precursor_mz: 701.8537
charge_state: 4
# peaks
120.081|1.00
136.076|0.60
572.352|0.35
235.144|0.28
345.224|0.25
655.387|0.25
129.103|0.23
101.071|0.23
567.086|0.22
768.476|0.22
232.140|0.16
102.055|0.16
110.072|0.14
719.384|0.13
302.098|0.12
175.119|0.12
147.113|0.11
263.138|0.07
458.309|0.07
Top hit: YVM(ox)FHLVNFKDGETFQLM(ox)NLLGR, 0.90
Modified residues: oxidation on M3 and oxidation on M18
Molecular formula: C128H194N32O35S2
Calculated monoisotopic mass: 2803.3826 Da
Precursor mass error: +1.1 ppm
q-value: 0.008
Protein: RCG31965 (Mup5, A6KDY3)
Protein positions: 119-141
Taxon: Rattus norvegicus
Measured neutral mass: 2803.386 Da
Order not shown by the fragments: Y1-V2, M3-L17
What each peak is: 175.119: y1, 232.140: y2, 345.224: y3, 458.309: y4, 572.352: y5, 719.384: y6, 263.138: b2, 655.387: y6-CH4SO, 768.476: y7-CH4SO, 235.144: a2, 302.098: int DGE, 101.071: immonium Q, 102.055: immonium E, 110.072: immonium H, 120.081: immonium F, 136.076: immonium Y

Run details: The origin of the sample is Rattus norvegicus. Experimental condition: method: nanoLC-MS/MS, data-dependent acquisition, label-free. Enzyme: trypsin.